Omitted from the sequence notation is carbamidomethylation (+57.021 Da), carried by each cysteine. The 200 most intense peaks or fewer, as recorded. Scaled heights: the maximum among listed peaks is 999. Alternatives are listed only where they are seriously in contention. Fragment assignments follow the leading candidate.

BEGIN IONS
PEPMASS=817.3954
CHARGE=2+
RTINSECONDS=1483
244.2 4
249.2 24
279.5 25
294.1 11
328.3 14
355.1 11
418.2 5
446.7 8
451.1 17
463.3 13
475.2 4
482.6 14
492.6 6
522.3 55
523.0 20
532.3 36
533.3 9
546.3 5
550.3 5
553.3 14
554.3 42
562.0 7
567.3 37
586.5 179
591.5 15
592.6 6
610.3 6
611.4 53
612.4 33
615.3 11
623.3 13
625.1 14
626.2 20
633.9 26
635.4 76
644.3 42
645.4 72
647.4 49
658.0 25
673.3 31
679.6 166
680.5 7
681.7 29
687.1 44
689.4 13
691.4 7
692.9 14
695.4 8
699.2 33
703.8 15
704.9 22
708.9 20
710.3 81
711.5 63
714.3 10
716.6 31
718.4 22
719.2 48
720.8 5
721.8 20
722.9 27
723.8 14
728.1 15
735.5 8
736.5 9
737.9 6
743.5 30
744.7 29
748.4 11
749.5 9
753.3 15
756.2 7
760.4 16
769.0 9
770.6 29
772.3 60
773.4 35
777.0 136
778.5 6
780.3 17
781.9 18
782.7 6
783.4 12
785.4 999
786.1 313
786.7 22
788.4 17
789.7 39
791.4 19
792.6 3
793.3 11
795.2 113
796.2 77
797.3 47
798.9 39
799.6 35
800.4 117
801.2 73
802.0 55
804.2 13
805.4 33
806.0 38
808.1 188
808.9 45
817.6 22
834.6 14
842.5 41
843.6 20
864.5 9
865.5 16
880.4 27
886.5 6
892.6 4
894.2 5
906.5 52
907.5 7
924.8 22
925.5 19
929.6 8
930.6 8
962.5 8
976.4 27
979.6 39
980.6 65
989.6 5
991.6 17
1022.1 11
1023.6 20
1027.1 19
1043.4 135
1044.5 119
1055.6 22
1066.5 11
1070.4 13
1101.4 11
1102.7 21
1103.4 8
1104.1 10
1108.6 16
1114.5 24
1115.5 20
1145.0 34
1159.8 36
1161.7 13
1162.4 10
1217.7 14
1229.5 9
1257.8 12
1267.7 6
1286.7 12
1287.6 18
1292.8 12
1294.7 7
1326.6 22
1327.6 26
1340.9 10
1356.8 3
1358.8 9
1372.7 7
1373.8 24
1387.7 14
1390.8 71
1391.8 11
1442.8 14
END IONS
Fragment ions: none made
Leading candidate: no peptide assigned

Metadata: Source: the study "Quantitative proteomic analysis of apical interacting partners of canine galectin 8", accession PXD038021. The sample was prepared from Canis lupus familiaris. Conditions of this sample: treatment: GST-galectin 8 pull-down; extract: apical biotinylation and two-step affinity purification. Digestion: trypsin. Precursors were fragmented using CID; instrument: LTQ Orbitrap Elite. MS2 resolution: low (0.5 m/z tolerance).